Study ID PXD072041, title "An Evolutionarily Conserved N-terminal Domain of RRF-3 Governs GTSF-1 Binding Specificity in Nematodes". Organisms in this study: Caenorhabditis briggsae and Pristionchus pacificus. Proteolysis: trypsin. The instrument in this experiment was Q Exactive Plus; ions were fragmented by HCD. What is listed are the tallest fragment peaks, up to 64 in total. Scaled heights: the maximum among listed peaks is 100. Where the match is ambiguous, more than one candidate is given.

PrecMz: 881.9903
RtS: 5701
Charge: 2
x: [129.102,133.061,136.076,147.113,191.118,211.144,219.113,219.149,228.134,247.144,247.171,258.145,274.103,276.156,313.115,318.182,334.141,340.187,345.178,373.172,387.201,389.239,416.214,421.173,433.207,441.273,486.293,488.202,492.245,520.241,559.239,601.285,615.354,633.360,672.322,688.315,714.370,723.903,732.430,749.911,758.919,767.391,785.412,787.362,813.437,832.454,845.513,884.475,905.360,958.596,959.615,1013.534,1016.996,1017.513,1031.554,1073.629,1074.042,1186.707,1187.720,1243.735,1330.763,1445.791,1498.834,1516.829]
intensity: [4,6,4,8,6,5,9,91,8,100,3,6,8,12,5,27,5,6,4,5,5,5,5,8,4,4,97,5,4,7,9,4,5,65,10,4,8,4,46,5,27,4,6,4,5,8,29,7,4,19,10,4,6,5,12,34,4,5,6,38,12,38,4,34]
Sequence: VFAN[+0.9840]SGLDLIVFPLEK
Estimated probability: 0.99
Competing matches: none close
Mods: deamidation on N4; Explained intensity: 84%; Bond coverage: 15 of 15; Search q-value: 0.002; Order taken from the database: none
Fragment assignments: 247.144: b2, 486.293: y4, 219.149: a2, 633.360: y5, 732.430: y6, 1445.791: y13, 1243.735: y11, 1073.629: y9, 1516.829: y14, 845.513: y7, 758.919: y14²⁺, 318.182: b3, 958.596: y8, 1330.763: y12, 276.156: y2, 219.113: internal FA, 147.113: y1, 832.454: y15²⁺, 274.103: internal AN[+0.9840]S, 421.173: internal FAN[+0.9840]S, 520.241: b5, 340.187: internal PLE, 1187.720: y10 isotope, 191.118: internal FA-CO, 258.145: y2-H2O, 334.141: internal FAN[+0.9840], 615.354: y5-H2O, 211.144: internal PL, 1186.707: y10, 389.239: y3, 749.911: y14-H2O²⁺, 373.172: internal N[+0.9840]SGL, 1013.534: b10-H2O, 129.102: y1-H2O, 441.273: internal DLIV, 492.245: a5, 433.207: b4, 787.362: b8-H2O